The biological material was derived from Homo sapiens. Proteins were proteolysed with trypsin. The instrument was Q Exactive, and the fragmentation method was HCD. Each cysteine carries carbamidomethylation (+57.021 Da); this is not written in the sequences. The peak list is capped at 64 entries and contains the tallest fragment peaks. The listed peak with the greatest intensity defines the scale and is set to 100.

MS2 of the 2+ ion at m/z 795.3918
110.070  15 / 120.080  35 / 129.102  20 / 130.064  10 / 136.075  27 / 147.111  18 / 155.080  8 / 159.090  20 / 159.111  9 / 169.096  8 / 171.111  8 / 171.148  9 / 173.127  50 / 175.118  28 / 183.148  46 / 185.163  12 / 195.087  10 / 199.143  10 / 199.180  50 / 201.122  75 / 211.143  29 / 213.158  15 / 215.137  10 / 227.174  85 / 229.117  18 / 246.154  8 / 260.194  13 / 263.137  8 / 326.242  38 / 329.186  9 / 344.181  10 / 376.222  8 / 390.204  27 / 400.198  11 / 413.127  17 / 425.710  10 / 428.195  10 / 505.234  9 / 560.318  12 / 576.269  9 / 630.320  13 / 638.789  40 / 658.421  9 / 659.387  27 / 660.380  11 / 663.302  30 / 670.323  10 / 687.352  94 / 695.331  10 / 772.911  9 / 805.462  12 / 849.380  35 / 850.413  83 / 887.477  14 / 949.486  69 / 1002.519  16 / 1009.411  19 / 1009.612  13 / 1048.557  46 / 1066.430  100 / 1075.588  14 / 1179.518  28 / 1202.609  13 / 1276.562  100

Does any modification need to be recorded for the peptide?
No.

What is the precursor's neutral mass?
Computed: 1588.769 Da. Method: (m/z − 1.00728) × 2.

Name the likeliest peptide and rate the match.
SLLPLGCWSADSQR (99%)

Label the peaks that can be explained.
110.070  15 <unassigned> / 120.080  35 <unassigned> / 129.102  20 <unassigned> / 130.064  10 <unassigned> / 136.075  27 <unassigned> / 147.111  18 <unassigned> / 155.080  8 <unassigned> / 159.090  20 <immonium W> / 159.111  9 <unassigned> / 169.096  8 <unassigned> / 171.111  8 <unassigned> / 171.148  9 <unassigned> / 173.127  50 <a2> / 175.118  28 <y1> / 183.148  46 <unassigned> / 185.163  12 <unassigned> / 195.087  10 <unassigned> / 199.143  10 <unassigned> / 199.180  50 <unassigned> / 201.122  75 <b2> / 211.143  29 <unassigned> / 213.158  15 <unassigned> / 215.137  10 <unassigned> / 227.174  85 <unassigned> / 229.117  18 <unassigned> / 246.154  8 <unassigned> / 260.194  13 <unassigned> / 263.137  8 <unassigned> / 326.242  38 <unassigned> / 329.186  9 <unassigned> / 344.181  10 <unassigned> / 376.222  8 <unassigned> / 390.204  27 <y3> / 400.198  11 <unassigned> / 413.127  17 <unassigned> / 425.710  10 <unassigned> / 428.195  10 <int PLGC> / 505.234  9 <y4> / 560.318  12 <unassigned> / 576.269  9 <y5> / 630.320  13 <unassigned> / 638.789  40 <y11(2+)> / 658.421  9 <unassigned> / 659.387  27 <unassigned> / 660.380  11 <unassigned> / 663.302  30 <y6> / 670.323  10 <unassigned> / 687.352  94 <unassigned> / 695.331  10 <y12(2+)> / 772.911  9 <unassigned> / 805.462  12 <unassigned> / 849.380  35 <y7> / 850.413  83 <unassigned> / 887.477  14 <unassigned> / 949.486  69 <unassigned> / 1002.519  16 <unassigned> / 1009.411  19 <y8> / 1009.612  13 <unassigned> / 1048.557  46 <unassigned> / 1066.430  100 <y9> / 1075.588  14 <unassigned> / 1179.518  28 <y10> / 1202.609  13 <unassigned> / 1276.562  100 <y11>

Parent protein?
Acylamino-acid-releasing enzyme (APEH, P13798), residues 362 to 375.

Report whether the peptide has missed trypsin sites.
None present.

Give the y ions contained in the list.
y1, y3, y4, y5, y6, y7, y8, y9, y10, y11 and y12.

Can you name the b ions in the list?
b2.